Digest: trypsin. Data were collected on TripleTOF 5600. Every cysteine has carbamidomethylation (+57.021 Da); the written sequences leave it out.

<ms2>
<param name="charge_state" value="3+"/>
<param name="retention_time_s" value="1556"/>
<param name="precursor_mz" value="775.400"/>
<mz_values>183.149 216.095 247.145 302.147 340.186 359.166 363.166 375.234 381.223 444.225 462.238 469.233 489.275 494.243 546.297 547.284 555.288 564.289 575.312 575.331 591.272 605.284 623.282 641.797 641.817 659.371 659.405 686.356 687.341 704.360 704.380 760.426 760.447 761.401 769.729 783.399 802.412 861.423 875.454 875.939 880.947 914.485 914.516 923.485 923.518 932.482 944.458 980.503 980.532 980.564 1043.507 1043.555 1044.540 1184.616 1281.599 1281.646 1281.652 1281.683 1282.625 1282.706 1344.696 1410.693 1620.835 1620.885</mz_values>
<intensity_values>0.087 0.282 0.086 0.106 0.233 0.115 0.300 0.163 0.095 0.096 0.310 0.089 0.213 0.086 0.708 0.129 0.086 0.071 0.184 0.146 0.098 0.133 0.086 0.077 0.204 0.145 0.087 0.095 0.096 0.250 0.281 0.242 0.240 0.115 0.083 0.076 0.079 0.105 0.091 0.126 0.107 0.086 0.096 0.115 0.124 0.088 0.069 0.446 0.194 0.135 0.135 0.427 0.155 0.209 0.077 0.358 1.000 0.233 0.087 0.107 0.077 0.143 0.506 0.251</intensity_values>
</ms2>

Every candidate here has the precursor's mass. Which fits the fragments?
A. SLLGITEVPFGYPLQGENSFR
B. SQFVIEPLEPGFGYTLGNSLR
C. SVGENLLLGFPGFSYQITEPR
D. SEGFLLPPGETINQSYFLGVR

B - SQFVIEPLEPGFGYTLGNSLR. How many b and y ions does each candidate match? 0 for A, 21 for B, 1 for C and 0 for D.

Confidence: confident, 99%
Peaks accounted for: 216.095 = b2 | 302.147 = int. PGF | 340.186 = int. IEP | 359.166 = int. PGFG | 363.166 = b3 | 375.234 = y3 | 444.225 = b4-H2O | 462.238 = b4 | 489.275 = y4 | 546.297 = y5 | 555.288 = y10-H2O 2+ | 564.289 = y10 2+ | 575.312 = b5 | 623.282 = int. PGFGYT | 659.371 = y6 | 686.356 = b6-H2O | 687.341 = b6-NH3 | 704.360 = b6 | 760.426 = y7 | 769.729 = p-NH3 3+ | 783.399 = b7-H2O | 802.412 = y15-NH3 2+ | 875.454 = y16 2+ | 914.485 = b8 | 923.485 = y8 | 980.503 = y9 | 1043.555 = b9 | 1184.616 = y11 | 1281.652 = y12 | 1344.696 = b12 | 1410.693 = y13 | 1620.835 = y15